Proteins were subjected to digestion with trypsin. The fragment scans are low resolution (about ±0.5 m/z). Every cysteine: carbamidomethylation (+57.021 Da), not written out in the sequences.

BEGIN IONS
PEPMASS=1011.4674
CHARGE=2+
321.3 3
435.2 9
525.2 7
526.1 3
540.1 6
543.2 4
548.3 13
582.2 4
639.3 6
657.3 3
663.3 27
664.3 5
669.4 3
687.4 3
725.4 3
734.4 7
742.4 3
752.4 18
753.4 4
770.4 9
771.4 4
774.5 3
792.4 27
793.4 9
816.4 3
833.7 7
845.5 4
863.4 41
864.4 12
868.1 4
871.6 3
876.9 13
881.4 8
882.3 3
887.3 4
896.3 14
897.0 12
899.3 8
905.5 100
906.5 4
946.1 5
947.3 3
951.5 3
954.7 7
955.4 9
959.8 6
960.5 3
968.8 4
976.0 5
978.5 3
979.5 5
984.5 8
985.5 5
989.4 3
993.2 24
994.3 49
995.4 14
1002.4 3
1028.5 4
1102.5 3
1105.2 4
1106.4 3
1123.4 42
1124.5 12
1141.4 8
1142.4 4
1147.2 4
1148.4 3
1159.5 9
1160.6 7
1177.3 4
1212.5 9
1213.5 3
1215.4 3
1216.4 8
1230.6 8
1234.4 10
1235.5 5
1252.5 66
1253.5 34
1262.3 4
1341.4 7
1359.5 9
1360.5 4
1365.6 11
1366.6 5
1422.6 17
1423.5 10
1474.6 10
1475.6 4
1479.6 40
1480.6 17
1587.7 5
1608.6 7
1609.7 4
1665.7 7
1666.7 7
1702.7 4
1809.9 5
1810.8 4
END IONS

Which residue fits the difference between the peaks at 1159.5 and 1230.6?
It works out to 71.1, which fits alanine (A) (residue mass 71.0).

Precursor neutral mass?
2020.920 Da [(m/z − 1.00728) × 2].

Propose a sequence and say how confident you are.
LVGSGEGGIEEMAEDLNSSK
ID confidence: 0.99

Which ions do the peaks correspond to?
905.5  y18^2
1252.5  y11
994.3  y9
1123.4  y10
863.4  y8
1479.6  y14
1253.5  y11 isotope
663.3  y6
792.4  y7
752.4  b9-18
1480.6  y14 isotope
1422.6  y13
896.3  y18-18^2
995.4  y9 isotope
548.3  y5
876.9  y17^2
1124.5  y10 isotope
864.4  y8 isotope
1365.6  y12
1234.4  y11-18
1474.6  b15
1423.5  y13 isotope
1359.5  b14
793.4  y7 isotope
770.4  b9
1212.5  b13-18
435.2  y4
1159.5  b12
955.4  y19^2
1141.4  b12-18
1230.6  b13
899.3  b10
881.4  b10-18
1665.7  y16
1666.7  y16 isotope
525.2  b6-18
1160.6  b12 isotope
1608.6  y15
639.3  b8-18
1366.6  y12 isotope
1587.7  b16
1809.9  y18
664.3  y6 isotope
1609.7  y15 isotope
771.4  b9 isotope
543.2  b6
582.2  b7-18
1028.5  b11
1810.8  y18 isotope
1475.6  b15 isotope
1360.5  b14 isotope
753.4  b9-18 isotope
1142.4  b12-18 isotope
1213.5  b13-18 isotope
321.3  y3
882.3  b10-18 isotope
742.4  a9
1002.4  parent-18^2
526.1  b6-18 isotope
657.3  b8

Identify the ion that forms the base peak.
m/z 905.5 corresponds to y18^2, i.e. the last 18 residues (GSGEGGIEEMAEDLNSSK), charge 2+.

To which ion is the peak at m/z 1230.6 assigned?
Peak m/z 1230.6 -> b13: the first 13 residues (LVGSGEGGIEEMA), charge 1+.